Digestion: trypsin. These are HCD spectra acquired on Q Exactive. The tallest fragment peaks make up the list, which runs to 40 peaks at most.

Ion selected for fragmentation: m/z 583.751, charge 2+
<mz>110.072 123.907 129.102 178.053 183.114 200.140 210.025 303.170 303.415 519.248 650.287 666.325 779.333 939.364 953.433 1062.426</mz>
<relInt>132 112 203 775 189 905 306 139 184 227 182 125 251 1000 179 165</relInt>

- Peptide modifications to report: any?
  Yes - carbamidomethylation on C3.

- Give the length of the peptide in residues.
  It has 9 residues.

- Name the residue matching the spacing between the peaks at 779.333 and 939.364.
  The spacing comes out at 160.031. That corresponds to cysteine (C) with carbamidomethylation, residue mass 160.031.

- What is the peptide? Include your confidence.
  NIC(+57.02)EMSEQR
Estimated probability: 99%
Also possible: -

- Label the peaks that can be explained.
  519.248 y4; 650.287 y5; 779.333 y6; 939.364 y7; 200.140 a2